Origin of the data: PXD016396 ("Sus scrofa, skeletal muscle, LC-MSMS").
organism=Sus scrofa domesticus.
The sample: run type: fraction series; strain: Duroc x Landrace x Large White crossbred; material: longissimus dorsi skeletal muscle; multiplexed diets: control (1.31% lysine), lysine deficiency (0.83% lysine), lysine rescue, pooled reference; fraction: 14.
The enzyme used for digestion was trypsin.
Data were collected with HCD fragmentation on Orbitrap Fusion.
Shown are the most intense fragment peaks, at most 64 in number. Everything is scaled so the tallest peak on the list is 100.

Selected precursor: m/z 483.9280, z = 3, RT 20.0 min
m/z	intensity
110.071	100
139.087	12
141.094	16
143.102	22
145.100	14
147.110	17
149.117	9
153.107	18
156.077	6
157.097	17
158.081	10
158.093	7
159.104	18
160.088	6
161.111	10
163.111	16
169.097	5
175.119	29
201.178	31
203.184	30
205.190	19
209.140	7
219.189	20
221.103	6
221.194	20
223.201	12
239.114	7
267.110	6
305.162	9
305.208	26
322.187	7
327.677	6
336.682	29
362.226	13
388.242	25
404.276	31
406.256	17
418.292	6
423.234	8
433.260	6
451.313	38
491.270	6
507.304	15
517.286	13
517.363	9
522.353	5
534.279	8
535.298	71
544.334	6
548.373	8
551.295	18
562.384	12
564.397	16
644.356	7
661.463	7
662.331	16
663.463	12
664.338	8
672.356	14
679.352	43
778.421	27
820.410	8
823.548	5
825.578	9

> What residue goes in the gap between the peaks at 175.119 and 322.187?
Peak-to-peak difference 147.068; matches phenylalanine (F), residue mass 147.068.

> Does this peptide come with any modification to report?
Yes, the peptide bears an iTRAQ 8-plex tag on the N-terminus.

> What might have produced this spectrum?
1) [iTRAQ8plex]-TEHVQQTFR (high)

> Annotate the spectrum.
110.071 imm(H)
158.093 y1-17
175.119 y1
239.114 int(EH-28)
267.110 int(EH)
305.162 y2-17
322.187 y2
327.677 b3-18^2+
336.682 b3^2+
406.256 b1
423.234 y3
507.304 a2
517.286 b2-18
535.298 b2
551.295 y4
644.356 a3
662.331 y5-17
672.356 b3
679.352 y5
778.421 y6

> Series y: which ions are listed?
y1, y2, y3, y4, y5 and y6.